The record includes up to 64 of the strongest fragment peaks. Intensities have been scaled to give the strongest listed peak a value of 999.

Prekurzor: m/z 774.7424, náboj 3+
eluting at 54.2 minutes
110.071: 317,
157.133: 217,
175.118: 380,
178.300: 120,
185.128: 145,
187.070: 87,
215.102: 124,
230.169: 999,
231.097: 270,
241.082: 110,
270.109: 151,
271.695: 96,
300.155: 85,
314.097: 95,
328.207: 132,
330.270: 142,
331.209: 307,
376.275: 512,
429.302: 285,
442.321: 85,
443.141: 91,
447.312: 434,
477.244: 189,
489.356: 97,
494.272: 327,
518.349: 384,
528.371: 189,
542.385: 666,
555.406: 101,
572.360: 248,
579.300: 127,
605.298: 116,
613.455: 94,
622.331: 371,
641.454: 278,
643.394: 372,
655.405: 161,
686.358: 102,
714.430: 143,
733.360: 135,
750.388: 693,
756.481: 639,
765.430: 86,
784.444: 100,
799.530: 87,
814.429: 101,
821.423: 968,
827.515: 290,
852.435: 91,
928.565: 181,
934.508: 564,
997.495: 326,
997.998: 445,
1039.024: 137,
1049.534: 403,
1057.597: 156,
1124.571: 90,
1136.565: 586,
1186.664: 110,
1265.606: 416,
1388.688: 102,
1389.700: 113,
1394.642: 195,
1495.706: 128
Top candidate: LAK(tmt)VDATEESDLAQQYGVR (0.99)
Molecular formula: C97[13C]4H165N26[15N]O35; Theoretical neutral mass: 2321.2066 Da; Explained intensity: 69%; Measured neutral mass: 2321.205 Da; Residues the ladder does not order: L1-A2, G17-V18
Ion assignments:
175.118	y1 +R
331.209	y3 +GV
494.272	y4 +Y
622.331	y5 +Q
750.388	y6 +Q
821.423	y7 +A
934.508	y8 +L
1049.534	y9 +D
1136.565	y10 +S
1265.606	y11 +E
1394.642	y12 +E
1495.706	y13 +T
185.128	b2 +LA
542.385	b3 +K(tmt)
271.695	b3^2
641.454	b4 +V
756.481	b5 +D
827.515	b6 +A
928.565	b7 +T
1057.597	b8 +E
477.244	y4-NH3
605.298	y5-NH3
733.360	y6-NH3
157.133	a2
613.455	a4
187.070	internal DA
215.102	internal VD
231.097	internal TE
300.155	internal DLA
429.302	internal AK(tmt)
528.371	internal AK(tmt)V
572.360	internal K(tmt)VD
643.394	internal AK(tmt)VD
230.169	tag ion

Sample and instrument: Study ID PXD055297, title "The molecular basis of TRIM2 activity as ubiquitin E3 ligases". The study covers Homo sapiens and Mus musculus. Recorded for this sample: method: TMT isobaric labelling, high pH reversed-phase fractionation, nanoLC-MS/MS DDA; fraction: fraction 7. The proteins underwent trypsin digestion. The fragments were produced by HCD.